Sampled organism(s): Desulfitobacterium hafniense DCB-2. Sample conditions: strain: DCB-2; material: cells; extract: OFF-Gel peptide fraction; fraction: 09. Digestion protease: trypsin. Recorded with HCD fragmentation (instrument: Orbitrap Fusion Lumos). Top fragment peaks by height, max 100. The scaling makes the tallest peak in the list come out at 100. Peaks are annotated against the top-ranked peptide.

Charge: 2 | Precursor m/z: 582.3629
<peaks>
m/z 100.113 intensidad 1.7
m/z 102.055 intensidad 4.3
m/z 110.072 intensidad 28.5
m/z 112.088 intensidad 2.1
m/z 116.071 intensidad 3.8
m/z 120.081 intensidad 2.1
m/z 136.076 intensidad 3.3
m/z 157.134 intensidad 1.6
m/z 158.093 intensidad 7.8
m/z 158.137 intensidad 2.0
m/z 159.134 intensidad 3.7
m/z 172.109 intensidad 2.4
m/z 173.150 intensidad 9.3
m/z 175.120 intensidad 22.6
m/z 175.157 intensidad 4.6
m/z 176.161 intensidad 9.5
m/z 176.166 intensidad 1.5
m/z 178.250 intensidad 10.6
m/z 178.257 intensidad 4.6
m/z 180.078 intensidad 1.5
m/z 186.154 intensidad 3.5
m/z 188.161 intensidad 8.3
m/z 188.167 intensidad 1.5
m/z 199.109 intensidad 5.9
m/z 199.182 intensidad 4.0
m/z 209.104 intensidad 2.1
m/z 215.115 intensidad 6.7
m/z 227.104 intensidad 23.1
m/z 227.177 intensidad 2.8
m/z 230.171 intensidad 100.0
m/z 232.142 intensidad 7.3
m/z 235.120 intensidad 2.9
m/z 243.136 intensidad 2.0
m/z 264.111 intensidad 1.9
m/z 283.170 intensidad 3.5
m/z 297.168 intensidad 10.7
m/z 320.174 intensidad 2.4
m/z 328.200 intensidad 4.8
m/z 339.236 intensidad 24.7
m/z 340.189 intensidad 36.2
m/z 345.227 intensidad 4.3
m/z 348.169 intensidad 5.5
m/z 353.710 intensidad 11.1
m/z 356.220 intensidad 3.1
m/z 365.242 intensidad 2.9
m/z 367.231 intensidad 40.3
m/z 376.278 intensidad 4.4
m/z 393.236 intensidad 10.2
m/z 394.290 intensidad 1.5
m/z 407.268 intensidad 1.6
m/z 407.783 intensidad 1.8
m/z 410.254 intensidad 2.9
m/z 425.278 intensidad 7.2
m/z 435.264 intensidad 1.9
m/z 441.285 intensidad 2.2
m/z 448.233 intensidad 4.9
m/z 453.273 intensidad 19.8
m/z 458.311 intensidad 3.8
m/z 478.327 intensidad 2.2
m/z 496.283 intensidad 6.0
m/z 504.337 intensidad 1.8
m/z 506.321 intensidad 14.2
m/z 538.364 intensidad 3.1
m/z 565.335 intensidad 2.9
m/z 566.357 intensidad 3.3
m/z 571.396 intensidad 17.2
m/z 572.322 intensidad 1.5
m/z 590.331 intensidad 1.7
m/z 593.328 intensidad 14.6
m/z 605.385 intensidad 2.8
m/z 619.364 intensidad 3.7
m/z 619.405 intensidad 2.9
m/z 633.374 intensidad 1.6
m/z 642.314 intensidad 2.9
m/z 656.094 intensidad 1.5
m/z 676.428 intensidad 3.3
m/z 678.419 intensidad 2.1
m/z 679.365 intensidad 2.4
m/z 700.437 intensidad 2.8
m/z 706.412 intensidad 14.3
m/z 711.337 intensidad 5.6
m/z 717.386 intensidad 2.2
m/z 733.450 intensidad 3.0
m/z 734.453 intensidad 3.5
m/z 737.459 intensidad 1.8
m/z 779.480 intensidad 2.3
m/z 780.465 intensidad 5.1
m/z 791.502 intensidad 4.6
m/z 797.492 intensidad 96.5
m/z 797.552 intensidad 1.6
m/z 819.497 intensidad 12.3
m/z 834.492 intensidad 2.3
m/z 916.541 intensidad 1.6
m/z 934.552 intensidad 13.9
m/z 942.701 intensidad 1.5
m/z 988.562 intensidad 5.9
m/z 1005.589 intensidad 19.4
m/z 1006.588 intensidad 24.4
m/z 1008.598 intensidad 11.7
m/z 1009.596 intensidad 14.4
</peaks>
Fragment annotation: [(102.06, "imm E"), (110.07, "imm H"), (112.09, "imm R-NH3"), (158.09, "y1-NH3"), (175.12, "y1"), (215.12, "y2-NH3"), (230.17, "cleaved tag"), (232.14, "y2"), (328.20, "y3-NH3"), (339.24, "a1"), (340.19, "internal PEL"), (345.23, "y3"), (353.71, "b4^2+"), (356.22, "internal ELL"), (367.23, "b1"), (410.25, "b5^2+"), (441.29, "y4-NH3"), (453.27, "internal PELL"), (458.31, "y4"), (565.34, "a3"), (566.36, "internal PELLI"), (571.40, "y5"), (593.33, "b3"), (678.42, "a4"), (700.44, "y6"), (706.41, "b4"), (779.48, "y7-H2O"), (780.47, "y7-NH3"), (791.50, "a5"), (797.49, "y7"), (819.50, "b5")]
Peptide call: [+229.1629]-HPELLIGR
Estimated confidence: 99%
Elemental formula: C50[13C]4H91N14[15N]O13
Calculated mass: 1162.7025 Da
Matched intensity: 60%
Backbone bonds with an ion: 7 of 7
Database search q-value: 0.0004
Taxon: Desulfitobacterium hafniense
Order not fixed by the main ion series: none